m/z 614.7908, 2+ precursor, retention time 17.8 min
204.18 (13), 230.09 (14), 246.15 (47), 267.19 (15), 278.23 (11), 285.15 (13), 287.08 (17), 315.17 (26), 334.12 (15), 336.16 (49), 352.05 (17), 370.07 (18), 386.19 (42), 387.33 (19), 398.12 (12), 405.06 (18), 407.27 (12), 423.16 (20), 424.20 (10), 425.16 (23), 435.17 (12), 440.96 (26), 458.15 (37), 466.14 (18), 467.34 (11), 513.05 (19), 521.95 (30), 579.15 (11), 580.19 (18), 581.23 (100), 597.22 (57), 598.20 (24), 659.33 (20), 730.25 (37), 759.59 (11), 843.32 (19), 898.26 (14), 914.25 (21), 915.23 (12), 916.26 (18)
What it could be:
- DAQAIAHGC(+57.02)TGK (confidence 99%)
Modified residues: carbamidomethylation on C9; Elemental formula: C49H81N17O18S; Calculated mass: 1227.5666 Da; Bond coverage: 5 of 11; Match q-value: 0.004; Neutral mass: 1227.567 Da; Stretches of unproven order: D1-Q3, H7-T10, G11-K12
Assigned peaks:
mz,ion
204.18,y2
659.33,y6
730.25,y7
843.32,y8
914.25,y9
458.15,y9++
315.17,b3
386.19,b4
287.08,a3 or y3-H2O
521.95,y10++ or y5
915.23,y9 M+1

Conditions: The origin of the sample is Bacillus subtilis subsp. subtilis NCIB 3610 = ATCC 6051 = DSM 10. Recorded for this sample: strain: NCIB 3610; material: pellicle biofilm cells; time: 32 h. The sample was digested using trypsin. These are HCD spectra. Expect fragment mass errors of up to 0.5 m/z.